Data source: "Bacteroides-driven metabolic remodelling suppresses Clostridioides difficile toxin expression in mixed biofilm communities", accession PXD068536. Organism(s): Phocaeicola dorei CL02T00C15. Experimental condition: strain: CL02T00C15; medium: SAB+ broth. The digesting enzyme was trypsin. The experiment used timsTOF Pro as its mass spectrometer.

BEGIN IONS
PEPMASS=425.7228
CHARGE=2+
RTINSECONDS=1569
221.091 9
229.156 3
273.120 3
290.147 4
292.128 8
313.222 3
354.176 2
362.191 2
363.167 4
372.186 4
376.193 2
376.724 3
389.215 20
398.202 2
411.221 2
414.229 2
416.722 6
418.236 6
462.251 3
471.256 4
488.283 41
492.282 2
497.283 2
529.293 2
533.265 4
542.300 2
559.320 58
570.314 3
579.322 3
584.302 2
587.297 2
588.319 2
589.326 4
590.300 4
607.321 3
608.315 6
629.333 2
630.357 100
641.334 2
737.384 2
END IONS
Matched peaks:
y2 +DR	290.147
y3 +V	389.215
y4 +V	488.283
y5 +A	559.320
y6 +A	630.357
b2 +GY	221.091
b3 +A	292.128
b4 +A	363.167
y2-NH3	273.120
y3-NH3	372.186
y4-NH3	471.256
y5-NH3	542.300
precursor-H2O²⁺	416.722
Sequence: GYAAVVDR
Confidence in the match: 99%
Monoisotopic mass: 849.4345 Da; Precursor mass error: -4.0 ppm; Intensity explained: 78%; Cleavages seen: 5 of 7; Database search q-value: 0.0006; Order not shown by the fragments: G1-Y2, D7-R8